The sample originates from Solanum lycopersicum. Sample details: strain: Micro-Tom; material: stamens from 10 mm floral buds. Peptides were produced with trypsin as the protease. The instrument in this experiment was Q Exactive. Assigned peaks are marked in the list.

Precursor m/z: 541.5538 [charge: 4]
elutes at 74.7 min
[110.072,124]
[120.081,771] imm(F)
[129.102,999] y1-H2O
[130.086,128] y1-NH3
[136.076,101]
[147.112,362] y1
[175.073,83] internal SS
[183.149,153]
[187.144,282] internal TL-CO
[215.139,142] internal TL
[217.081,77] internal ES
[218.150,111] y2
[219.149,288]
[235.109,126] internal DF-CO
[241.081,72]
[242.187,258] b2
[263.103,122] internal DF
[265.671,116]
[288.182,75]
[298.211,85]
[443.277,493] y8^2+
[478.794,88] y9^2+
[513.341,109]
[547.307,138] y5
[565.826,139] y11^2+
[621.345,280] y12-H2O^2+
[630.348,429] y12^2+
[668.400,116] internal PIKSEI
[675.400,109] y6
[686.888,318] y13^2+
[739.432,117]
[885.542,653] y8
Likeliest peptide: LKDFVSTLESSAPIKSEIAK (confidence 99%)
Modifications: none
Molecular formula: C97H163N23O32
Monoisotopic mass: 2162.1835 Da
Mass error: +1.2 ppm
Share of listed intensity explained: 83%
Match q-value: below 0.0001
Species: Solanum lycopersicum
Measured neutral mass: 2162.186 Da
Order taken from the database: L1-K2, D3-T7, P13-I14, S16-I18